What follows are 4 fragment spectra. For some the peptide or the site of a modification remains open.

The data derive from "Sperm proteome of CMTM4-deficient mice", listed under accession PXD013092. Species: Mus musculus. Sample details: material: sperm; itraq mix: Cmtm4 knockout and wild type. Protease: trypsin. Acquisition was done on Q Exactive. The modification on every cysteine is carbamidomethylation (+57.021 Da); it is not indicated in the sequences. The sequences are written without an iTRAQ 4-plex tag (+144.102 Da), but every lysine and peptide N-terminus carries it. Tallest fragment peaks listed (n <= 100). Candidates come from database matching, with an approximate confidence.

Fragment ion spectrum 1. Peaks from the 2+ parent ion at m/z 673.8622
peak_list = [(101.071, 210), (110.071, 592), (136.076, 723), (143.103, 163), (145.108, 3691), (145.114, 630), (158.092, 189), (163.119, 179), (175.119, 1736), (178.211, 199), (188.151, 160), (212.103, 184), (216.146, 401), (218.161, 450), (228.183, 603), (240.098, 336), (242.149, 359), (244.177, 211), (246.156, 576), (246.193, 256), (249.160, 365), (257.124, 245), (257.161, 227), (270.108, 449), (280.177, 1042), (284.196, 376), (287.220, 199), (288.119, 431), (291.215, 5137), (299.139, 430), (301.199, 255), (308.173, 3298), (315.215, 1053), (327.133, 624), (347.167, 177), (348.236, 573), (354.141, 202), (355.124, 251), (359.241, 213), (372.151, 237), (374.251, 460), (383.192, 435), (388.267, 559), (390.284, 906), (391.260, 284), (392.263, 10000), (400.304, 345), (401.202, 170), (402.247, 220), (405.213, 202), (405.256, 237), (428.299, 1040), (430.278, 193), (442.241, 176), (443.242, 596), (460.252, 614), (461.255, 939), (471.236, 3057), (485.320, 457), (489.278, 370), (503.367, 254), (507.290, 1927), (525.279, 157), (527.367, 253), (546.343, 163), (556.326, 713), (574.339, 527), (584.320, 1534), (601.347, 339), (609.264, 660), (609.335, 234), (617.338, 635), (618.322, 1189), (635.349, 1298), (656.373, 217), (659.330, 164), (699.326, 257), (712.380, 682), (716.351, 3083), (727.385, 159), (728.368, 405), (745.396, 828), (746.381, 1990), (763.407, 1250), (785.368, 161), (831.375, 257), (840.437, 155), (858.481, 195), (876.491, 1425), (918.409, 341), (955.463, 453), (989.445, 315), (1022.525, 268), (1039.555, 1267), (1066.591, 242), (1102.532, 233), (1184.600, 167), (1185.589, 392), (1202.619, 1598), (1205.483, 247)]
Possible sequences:
  YYIQQDTK [high, 99%]
Formula: C56[13C]6H95N13[15N]2O18
Backbone bonds with an ion: 7 of 7
Protein match: Annexin A2 (Anxa2, P07356)
Position in protein: 317-324
Ion assignments:
291.215  y1
392.263  y2
507.290  y3
635.349  y4
763.407  y5
876.491  y6
1039.555  y7
308.173  b1
471.236  b2
584.320  b3
712.380  b4
840.437  b5
955.463  b6
374.251  y2-18
489.278  y3-18
617.338  y4-18
618.322  y4-17
745.396  y5-18
746.381  y5-17
858.481  y6-18
1022.525  y7-17
280.177  a1
443.242  a2
556.326  a3
242.149  internal-IQ
257.124  internal-QQ
372.151  internal-QQD
405.213  internal-YIQ
101.071  immonium Q
136.076  immonium Y
145.108  cleaved tag

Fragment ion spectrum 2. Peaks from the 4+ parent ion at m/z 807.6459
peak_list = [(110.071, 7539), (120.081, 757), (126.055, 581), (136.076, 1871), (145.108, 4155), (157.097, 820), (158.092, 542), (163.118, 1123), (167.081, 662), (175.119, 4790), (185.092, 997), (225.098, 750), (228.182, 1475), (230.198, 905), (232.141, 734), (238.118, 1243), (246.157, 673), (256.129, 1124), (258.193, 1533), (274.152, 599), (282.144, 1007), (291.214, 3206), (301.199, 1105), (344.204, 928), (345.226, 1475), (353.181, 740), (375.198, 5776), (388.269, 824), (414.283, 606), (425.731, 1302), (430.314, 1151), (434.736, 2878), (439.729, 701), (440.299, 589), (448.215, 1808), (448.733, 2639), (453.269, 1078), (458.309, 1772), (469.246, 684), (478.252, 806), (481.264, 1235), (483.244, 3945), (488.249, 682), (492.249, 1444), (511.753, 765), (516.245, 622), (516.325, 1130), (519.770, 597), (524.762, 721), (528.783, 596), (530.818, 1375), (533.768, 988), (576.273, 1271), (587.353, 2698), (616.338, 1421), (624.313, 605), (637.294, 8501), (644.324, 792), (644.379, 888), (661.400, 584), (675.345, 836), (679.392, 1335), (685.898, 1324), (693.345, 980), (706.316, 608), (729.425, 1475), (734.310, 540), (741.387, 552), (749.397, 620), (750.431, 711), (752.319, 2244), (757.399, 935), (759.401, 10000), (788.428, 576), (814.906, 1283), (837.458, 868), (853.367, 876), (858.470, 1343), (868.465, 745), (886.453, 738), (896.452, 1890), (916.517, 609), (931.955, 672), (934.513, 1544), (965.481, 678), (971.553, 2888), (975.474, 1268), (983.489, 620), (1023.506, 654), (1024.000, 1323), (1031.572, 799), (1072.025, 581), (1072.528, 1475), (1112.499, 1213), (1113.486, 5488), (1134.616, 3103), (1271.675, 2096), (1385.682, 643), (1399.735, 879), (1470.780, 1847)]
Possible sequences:
  LSLEGDHSTPPSAYGSVKPYTN[+0.9840]FDAER [high, 99%]
Formula: C137[13C]6H215N35[15N]2O48
Backbone bonds with an ion: 20 of 26
Protein match: Annexin A2 (Anxa2, P07356)
Position in protein: 11-37
Ion assignments:
175.119  y1
375.198  y3
637.294  y5
752.319  y6
853.367  y7
1113.486  y9
1385.682  y10
693.345  y10^2+
814.906  y13^2+
931.955  y15^2+
975.474  y16^2+
1024.000  y17^2+
1072.528  y18^2+
258.193  b1
345.226  b2
458.309  b3
587.353  b4
644.379  b5
759.401  b6
896.452  b7
448.733  b7^2+
983.489  b8
492.249  b8^2+
158.092  y1-17
734.310  y6-18
440.299  b3-18
741.387  b6-18
439.729  b7-18^2+
965.481  b8-18
483.244  b8-18^2+
533.768  b9-18^2+
230.198  a1
430.314  a3
868.465  a7
157.097  internal-PS-28
167.081  internal-PS-18
185.092  internal-PS
225.098  internal-HS
238.118  internal-PSA-18
256.129  internal-PSA
282.144  internal-PPS
353.181  internal-PPSA
516.245  internal-PPSAY
516.325  internal-GSVK
110.071  immonium H
120.081  immonium F
136.076  immonium Y
145.108  cleaved tag

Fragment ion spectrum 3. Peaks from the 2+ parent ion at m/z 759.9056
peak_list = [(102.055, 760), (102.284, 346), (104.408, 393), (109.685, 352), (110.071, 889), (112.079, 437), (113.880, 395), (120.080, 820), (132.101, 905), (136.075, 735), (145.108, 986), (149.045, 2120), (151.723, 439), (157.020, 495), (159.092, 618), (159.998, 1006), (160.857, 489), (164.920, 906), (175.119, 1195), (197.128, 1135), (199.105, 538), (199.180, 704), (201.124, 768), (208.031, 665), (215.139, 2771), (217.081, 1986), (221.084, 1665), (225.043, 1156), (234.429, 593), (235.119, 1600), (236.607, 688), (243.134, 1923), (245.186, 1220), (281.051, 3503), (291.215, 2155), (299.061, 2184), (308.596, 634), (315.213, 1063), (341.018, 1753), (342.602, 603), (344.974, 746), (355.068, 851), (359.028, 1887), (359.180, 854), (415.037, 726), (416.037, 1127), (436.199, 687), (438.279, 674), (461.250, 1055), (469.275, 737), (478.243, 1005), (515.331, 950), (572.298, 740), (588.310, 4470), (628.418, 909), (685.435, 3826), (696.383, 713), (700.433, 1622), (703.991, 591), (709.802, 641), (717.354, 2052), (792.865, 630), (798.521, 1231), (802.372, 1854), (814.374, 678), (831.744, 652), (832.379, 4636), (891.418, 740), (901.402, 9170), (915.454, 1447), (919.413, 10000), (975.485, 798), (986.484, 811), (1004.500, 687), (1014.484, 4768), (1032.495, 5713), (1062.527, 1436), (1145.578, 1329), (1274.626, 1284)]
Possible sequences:
  GLGTDEDSLIEII [high, 99%]
Formula: C63[13C]3H111N14[15N]O25
Backbone bonds with an ion: 9 of 12
Protein match: Annexin A2 (Anxa2, P07356)
Position in protein: 120-132
Ion assignments:
132.101  y1
245.186  y2
315.213  b2
588.310  b5
717.354  b6
832.379  b7
919.413  b8
1032.495  b9
1145.578  b10
1274.626  b11
814.374  b7-18
901.402  b8-18
1014.484  b9-18
891.418  a8
1004.500  a9
102.055  immonium E
145.108  cleaved tag

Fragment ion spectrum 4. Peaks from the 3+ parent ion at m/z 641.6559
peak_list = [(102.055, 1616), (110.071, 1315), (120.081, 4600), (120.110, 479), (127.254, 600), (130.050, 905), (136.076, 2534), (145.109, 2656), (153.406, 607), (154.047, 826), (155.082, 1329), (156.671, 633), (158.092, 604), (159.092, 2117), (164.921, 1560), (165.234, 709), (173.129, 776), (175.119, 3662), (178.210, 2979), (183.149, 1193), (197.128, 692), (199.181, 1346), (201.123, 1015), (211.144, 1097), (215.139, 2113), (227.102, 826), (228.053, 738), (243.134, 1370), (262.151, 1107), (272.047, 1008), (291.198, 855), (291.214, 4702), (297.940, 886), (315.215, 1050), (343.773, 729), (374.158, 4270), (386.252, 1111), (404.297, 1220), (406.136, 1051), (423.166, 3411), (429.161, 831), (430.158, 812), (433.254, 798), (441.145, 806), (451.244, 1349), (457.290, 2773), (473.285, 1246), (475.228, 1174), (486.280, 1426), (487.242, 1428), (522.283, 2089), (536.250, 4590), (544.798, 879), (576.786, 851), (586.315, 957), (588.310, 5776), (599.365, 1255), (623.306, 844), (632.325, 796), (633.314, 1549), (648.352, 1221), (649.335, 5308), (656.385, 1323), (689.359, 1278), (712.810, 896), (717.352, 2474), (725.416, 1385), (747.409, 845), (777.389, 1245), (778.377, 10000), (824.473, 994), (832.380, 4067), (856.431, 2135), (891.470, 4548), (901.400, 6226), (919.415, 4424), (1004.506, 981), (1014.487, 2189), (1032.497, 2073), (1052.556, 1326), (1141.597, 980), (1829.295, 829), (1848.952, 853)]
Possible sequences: unknown